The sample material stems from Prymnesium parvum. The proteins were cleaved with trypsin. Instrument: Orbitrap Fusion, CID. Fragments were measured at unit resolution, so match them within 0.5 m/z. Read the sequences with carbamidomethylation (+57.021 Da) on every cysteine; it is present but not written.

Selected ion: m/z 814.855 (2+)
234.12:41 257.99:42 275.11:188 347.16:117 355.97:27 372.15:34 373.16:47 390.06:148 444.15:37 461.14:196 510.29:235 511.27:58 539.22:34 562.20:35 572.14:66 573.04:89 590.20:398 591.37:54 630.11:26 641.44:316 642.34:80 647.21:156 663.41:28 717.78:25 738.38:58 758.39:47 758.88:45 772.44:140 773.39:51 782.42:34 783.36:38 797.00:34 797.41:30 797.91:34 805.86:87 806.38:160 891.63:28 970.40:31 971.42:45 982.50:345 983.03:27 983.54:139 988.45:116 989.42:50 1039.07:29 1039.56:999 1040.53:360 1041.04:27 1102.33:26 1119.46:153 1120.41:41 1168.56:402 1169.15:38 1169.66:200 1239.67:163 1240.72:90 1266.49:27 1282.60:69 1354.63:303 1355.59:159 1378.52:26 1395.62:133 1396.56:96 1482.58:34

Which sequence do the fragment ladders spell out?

The 2+ precursor at m/z 814.855 corresponds to a neutral mass of 1627.695 Da.

The y ladder begins at 19.018 (water plus a proton) and is read from the C-terminus:
y2 234.12: +215.10 = a gap (could be K/Q + S, or N + T, in either order)
y3 347.16: +113.04 = L/I
y4 510.29: +163.13 = Y
y5 641.44: +131.15 = M
y6 772.44: +131.00 = M
y8 982.50: +210.06 = a gap (could be L/I + P, in either order)
y9 1039.56: +57.06 = G
y10 1168.56: +129.00 = E
y11 1239.67: +71.11 = A
y12 1354.63: +114.96 = D
Gap between the last y ion and the whole peptide (MH+): 274.07 = a gap (could be C(+57.02) + N, or H + H, in either order)

The b-ion series, read from the N-terminus, with a start of 1.007 (one proton):
b2 275.11: +274.10 = a gap (could be C(+57.02) + N, or H + H, in either order)
b3 390.06: +114.95 = D
b4 461.14: +71.08 = A
b5 590.20: +129.06 = E
b6 647.21: +57.01 = G
b(n) 988.45: +341.24 = a gap, left open
b(n) 1119.46: +131.01 = M
b(n) 1282.60: +163.14 = Y
b(n) 1395.62: +113.02 = L/I
b(n) 1482.58: +86.96 = S
Between the last b ion and the whole peptide (MH+ - H2O): 128.11 = K/Q

So far the sequence reads [274.10]DAEG[210.06]MMYLS(K/Q), with masses in place of the unread parts. Mass does not tell L from I, so L stands for either.

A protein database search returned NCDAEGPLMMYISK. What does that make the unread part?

NC[Carbamidomethyl] weighs 274.074, for the gap of 274.10.
PL weighs 210.137, for the gap of 210.06.
Whole peptide: calculated 1627.704 Da, measured 1627.695.

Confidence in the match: confident
Assigned peaks: 234.12 = y2; 257.99 = b2-NH3; 275.11 = b2; 347.16 = y3; 372.15 = b3-H2O; 373.16 = b3-NH3; 390.06 = b3; 444.15 = b4-NH3; 461.14 = b4; 510.29 = y4; 511.27 = y4 M+1; 562.20 = a5; 572.14 = b5-H2O; 573.04 = b5-NH3; 590.20 = b5; 591.37 = b5 M+1; 630.11 = b6-NH3; 641.44 = y5; 642.34 = y5 M+1; 647.21 = b6; 772.44 = y6; 773.39 = y6 M+1; 805.86 = p-H2O²⁺; 970.40 = b9-H2O; 971.42 = b9-NH3; 982.50 = y8; 988.45 = b9; 989.42 = b9 M+1; 1039.56 = y9; 1040.53 = y9 M+1; 1102.33 = b10-NH3; 1119.46 = b10; 1120.41 = b10 M+1; 1168.56 = y10; 1239.67 = y11; 1240.72 = y11 M+1; 1282.60 = b11; 1354.63 = y12; 1355.59 = y12 M+1; 1378.52 = b12-NH3; 1395.62 = b12; 1396.56 = b12 M+1; 1482.58 = b13